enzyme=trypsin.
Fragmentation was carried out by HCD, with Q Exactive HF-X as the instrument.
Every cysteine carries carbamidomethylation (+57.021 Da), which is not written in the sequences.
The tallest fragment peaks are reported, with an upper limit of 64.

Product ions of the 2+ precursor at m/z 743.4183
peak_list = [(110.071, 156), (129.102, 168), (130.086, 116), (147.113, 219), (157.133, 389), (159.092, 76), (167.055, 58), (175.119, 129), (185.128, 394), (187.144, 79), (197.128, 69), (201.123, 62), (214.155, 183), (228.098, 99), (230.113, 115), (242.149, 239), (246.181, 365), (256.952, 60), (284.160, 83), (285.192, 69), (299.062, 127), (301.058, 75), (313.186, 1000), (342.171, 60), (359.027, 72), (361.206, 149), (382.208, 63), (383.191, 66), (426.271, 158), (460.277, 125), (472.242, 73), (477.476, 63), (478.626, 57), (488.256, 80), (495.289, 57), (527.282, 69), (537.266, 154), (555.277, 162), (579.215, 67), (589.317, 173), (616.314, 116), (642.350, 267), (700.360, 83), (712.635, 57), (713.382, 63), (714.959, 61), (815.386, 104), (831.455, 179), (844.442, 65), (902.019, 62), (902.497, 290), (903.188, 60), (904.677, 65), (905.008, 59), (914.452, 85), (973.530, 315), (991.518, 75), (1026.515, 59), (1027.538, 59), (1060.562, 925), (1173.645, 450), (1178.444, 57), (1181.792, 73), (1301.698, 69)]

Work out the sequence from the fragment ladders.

Since the precursor at m/z 743.4183 has charge 2+, its neutral mass is 1484.822 Da.

y-ion series, C-terminus onward, starting at 19.018 (water plus a proton):
y1 147.113: +128.095 = K
y2 246.181: +99.068 = V
y3 361.206: +115.025 = D
y4 460.277: +99.071 = V
y5 589.317: +129.040 = E
y 831.455: +242.138 = a gap that fits E + L/I, or K + N (order open)
y 902.497: +71.042 = A
y 973.530: +71.033 = A
y 1060.562: +87.032 = S
y 1173.645: +113.083 = L/I
y 1301.698: +128.053 = Q
Whole peptide (MH+) minus the last y ion: 184.13 = a gap that fits A + L/I (order open)

b series | from N-terminus | start H+ (1.007):
b2 185.128: +184.121 = a gap that fits A + L/I (order open)
b3 313.186: +128.058 = Q
b4 426.271: +113.085 = L/I

Combined: <gap 184.121>QLSAA<gap 242.138>EVDVK. These steps give only the mass of each gap. I and L are not distinguished.

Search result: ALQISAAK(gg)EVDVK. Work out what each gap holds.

- AL: calculated 184.121, observed 184.121
- K(gg): calculated 242.138, observed 242.138
Total: 1484.820 Da calculated, 1484.822 Da from the precursor.

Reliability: 0.99
Annotation: 313.186 b3+; 1060.562 y9+; 1173.645 y10+; 185.128 b2+; 157.133 a2+; 246.181 y2+; 973.530 y8+; 902.497 y7+; 642.350 y11-H2O++; 242.149 int(LQ); 147.113 y1+; 214.155 int(LQ-CO); 831.455 y6+; 589.317 y5+; 129.102 y1-H2O+; 426.271 b4+; 361.206 y3+; 460.277 y4+; 130.086 y1-NH3+; 230.113 int(SAA); 285.192 a3+; 1301.698 y11+; 201.123 int(IS); 495.289 b5-H2O+